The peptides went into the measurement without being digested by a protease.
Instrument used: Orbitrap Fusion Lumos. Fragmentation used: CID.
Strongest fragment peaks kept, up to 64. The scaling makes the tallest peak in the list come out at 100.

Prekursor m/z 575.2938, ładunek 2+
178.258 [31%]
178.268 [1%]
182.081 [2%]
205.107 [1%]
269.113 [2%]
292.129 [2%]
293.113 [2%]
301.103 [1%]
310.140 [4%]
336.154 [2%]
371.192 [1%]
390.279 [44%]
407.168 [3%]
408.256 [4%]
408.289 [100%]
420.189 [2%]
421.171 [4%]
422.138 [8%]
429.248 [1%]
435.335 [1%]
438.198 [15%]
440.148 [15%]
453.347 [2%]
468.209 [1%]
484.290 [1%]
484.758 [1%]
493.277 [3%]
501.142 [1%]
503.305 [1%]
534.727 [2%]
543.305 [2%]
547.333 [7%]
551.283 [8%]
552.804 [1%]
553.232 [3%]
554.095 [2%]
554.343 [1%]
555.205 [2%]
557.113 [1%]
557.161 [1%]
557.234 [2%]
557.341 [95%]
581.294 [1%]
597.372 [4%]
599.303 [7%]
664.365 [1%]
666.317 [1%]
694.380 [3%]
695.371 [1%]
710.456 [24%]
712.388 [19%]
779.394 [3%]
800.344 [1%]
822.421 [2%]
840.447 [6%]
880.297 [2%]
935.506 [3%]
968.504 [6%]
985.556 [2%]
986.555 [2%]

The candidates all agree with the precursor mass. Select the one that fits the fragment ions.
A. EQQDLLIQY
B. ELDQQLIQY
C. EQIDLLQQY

C: EQIDLLQQY. A count of matched b and y ions gives 4 for A, 5 for B and 11 for C.

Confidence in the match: 0.99
Fragment ions: y1 at 182.081, y2-H2O at 292.129, y2-NH3 at 293.113, y2 at 310.140, b3 at 371.192, y3-H2O at 420.189, y3-NH3 at 421.171, y3 at 438.198, b4-H2O at 468.209, y4 at 551.283, b5-H2O at 581.294, b5 at 599.303, y5 at 664.365, b6-H2O at 694.380, b6 at 712.388, y6 at 779.394, b7 at 840.447, b8 at 968.504